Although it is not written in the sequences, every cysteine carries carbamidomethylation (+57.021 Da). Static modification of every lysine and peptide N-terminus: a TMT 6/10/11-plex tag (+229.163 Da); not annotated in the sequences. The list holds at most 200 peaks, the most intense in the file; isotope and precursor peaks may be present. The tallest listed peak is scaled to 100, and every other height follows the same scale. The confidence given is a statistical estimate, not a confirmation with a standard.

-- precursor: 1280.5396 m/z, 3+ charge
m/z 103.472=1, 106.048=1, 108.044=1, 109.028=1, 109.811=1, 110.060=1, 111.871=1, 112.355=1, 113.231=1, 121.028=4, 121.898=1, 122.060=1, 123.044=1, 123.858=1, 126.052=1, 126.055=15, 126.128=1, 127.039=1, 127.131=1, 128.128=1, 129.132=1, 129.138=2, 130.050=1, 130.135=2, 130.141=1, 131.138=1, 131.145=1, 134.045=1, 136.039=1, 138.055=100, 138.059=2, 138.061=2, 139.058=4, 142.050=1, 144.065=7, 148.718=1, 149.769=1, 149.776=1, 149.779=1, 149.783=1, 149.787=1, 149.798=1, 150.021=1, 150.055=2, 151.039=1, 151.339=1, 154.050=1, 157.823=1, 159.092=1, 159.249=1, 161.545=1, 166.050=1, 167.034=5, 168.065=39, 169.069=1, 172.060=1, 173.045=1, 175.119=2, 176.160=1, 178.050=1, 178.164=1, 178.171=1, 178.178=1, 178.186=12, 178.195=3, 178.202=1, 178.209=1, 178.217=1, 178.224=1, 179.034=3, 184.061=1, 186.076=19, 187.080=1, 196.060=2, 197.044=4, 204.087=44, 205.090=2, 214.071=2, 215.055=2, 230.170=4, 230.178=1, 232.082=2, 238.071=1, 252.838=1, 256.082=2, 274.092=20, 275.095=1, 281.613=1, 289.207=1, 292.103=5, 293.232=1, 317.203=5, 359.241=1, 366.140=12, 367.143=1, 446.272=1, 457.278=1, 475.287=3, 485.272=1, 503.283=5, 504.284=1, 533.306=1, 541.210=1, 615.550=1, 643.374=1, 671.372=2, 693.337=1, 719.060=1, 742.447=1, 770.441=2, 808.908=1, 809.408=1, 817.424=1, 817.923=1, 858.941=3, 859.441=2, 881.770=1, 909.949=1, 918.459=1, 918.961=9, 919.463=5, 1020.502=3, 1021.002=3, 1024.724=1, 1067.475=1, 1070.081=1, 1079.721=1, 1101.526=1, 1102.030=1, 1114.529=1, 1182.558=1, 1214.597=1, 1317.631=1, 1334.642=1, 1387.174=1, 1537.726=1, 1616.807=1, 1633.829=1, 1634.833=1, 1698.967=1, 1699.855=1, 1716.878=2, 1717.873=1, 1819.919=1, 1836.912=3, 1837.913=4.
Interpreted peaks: 175.119 is y1, 317.203 is b1, 503.283 is b2, 671.372 is b4, 770.441 is b5, 475.287 is a2, 643.374 is a4, 742.447 is a5, 138.055 is oxonium HexNAc fragment, 144.065 is oxonium HexNAc fragment, 168.065 is oxonium HexNAc-2H2O, 186.076 is oxonium HexNAc-H2O, 204.087 is oxonium HexNAc, 274.092 is oxonium NeuAc-H2O, 292.103 is oxonium NeuAc, 366.140 is oxonium HexHexNAc, 817.424 is Y0²⁺, 918.961 is Y1²⁺, 1020.502 is Y2²⁺, 1836.912 is Y1, 230.170 is tag ion, 126.128 is reporter, 127.131 is reporter, 128.128 is reporter, 129.132 is reporter, 129.138 is reporter, 130.135 is reporter, 130.141 is reporter, 131.138 is reporter, 131.145 is reporter, 139.058 is oxonium HexNAc fragment 13C, 169.069 is oxonium HexNAc-2H2O 13C, 187.080 is oxonium HexNAc-H2O 13C, 205.090 is oxonium HexNAc 13C, 275.095 is oxonium NeuAc-H2O 13C, 367.143 is oxonium HexHexNAc 13C, 504.284 is b2 13C, 817.923 is Y0²⁺ 13C, 919.463 is Y1²⁺ 13C, 1021.002 is Y2²⁺ 13C, 1837.913 is Y1 13C
Best hit: SWPAVGN(+2204.77)CSSALR with an M+1 precursor
Confidence: fairly confident
Modified residues: an N-glycan of composition HexNAc4Hex5NeuAc2 on N7 | Chemical formula: C151[13C]4H249N26[15N]O82S | Monoisotopic mass: 3837.5970 Da | Species: Homo sapiens | Precursor neutral mass: 3838.597 Da (M+1 peak) | Order not fixed by the main ion series: P3-A4, G6-L12

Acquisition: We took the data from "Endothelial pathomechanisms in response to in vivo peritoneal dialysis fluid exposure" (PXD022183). The sample was sourced from Homo sapiens. Micro-dissected arteriolar rings lysed in urea/thiourea/CHAPS buffer, FASP tryptic digestion, TMT 10-plex labelling, pooled, high-pH reverse-phase offline fractionation, low-pH nano-LC-MS/MS with data-dependent top-15 HCD on Orbitrap. The protease here was trypsin. Instrument = Q Exactive; fragmentation = HCD.